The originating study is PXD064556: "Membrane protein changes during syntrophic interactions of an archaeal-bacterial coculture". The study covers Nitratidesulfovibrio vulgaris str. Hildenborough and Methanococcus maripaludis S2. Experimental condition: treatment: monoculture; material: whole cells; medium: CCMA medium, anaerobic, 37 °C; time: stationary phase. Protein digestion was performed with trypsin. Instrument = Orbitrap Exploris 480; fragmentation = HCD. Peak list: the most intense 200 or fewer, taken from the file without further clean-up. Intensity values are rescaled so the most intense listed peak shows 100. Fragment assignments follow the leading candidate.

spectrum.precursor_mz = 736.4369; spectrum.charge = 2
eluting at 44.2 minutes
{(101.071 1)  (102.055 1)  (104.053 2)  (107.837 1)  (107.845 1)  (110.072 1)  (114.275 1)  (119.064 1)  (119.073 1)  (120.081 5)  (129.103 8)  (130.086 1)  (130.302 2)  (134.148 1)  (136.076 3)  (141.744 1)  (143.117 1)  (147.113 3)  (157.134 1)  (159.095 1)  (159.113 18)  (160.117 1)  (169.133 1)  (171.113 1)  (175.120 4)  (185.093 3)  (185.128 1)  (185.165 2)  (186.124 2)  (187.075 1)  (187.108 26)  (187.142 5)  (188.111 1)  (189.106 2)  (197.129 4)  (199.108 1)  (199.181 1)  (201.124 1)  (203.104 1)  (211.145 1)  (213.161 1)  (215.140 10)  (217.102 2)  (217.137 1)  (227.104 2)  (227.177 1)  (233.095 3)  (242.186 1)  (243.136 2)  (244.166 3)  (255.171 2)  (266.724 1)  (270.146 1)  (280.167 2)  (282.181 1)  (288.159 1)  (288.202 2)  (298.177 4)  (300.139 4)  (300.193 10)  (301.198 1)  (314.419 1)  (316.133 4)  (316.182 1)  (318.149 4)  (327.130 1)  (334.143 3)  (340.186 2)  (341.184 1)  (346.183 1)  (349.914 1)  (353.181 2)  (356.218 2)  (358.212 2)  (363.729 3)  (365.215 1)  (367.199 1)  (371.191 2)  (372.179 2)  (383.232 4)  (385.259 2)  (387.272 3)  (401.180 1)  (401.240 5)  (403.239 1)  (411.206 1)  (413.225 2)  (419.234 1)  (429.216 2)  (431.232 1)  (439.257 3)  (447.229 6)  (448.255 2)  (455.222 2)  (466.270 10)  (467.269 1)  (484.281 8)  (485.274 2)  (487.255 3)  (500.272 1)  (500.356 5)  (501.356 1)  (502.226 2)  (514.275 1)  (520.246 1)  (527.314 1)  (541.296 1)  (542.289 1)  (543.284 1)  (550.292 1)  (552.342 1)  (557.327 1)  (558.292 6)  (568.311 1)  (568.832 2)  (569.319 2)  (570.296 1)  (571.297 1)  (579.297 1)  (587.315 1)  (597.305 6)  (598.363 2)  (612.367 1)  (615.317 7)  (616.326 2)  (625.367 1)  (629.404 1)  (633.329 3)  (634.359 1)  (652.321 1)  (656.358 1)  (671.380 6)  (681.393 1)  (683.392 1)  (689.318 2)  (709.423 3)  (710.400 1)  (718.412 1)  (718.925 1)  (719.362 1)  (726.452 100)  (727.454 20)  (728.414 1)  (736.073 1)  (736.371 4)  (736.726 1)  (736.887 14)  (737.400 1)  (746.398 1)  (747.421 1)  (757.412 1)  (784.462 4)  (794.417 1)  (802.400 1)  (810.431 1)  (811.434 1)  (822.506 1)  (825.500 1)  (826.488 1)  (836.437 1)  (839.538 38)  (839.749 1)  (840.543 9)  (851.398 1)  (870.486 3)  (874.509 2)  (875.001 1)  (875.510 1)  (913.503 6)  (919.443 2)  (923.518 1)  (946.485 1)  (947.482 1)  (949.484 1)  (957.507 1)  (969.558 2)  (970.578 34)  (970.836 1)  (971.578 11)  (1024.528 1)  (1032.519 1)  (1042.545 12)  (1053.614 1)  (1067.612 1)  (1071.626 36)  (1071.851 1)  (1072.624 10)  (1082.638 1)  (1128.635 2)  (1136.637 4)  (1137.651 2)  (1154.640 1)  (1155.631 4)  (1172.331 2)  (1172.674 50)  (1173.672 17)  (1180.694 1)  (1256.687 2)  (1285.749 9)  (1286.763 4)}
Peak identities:
  726.452 y6
  1172.674 y10
  839.538 y7
  1071.626 y9
  970.578 y8
  187.108 b2
  727.454 y6 isotope
  159.113 a2
  1173.672 y10 isotope
  971.578 y8 isotope
  1072.624 y9 isotope
  215.140 internal-IT
  300.193 b3
  1285.749 y11
  840.543 y7 isotope
  484.281 b5-H2O
  615.317 b6-H2O
  447.229 internal-ITTM
  401.240 b4
  500.356 y4
  316.133 internal-TTM-H2O
  175.120 y1
  1286.763 y11 isotope
  383.232 b4-H2O
  197.129 internal-IT-H2O
  334.143 internal-TTM
  439.257 internal-PEIV
  633.329 b6
  185.093 internal-TT-H2O
  709.423 y6-NH3
  363.729 y6++
  387.272 y3
  233.095 internal-TM
  185.165 internal-VI-CO
  104.053 imm. M
  243.136 internal-EI
  288.202 y2
  227.104 internal-PE
  340.186 internal-IPE
  527.314 y9-H2O++
  629.404 y5
  211.145 internal-IP
  213.161 internal-VI
  102.055 imm. E
  552.342 internal-PEIVL
  282.181 b3-H2O
  199.108 internal-PE-CO
  346.183 internal-TMI
  203.104 internal-TT
  1053.614 y9-H2O
  188.111 b2 isotope
  822.506 y7-NH3
  612.367 y5-NH3
  160.117 a2 isotope
  501.356 y4 isotope
  301.198 b3 isotope
Match: SVITTMIPEIVLR, probability 99%
Modifications: none
Formula: C66H118N16O19S
Theoretical neutral mass: 1470.8480 Da
Mass error: +7.6 ppm
Share of listed intensity explained: 65%
Bond coverage: 11 of 12
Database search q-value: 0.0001
Order not shown by the fragments: S1-V2
Likely interfering peptide: LKEVADTIVIIPNDKLLEIVQNVPLR, 4+, precursor 736.44. Ions: b2 242.186, y3 385.259, b6 656.358, b7 757.412, y7 825.500, b9 969.558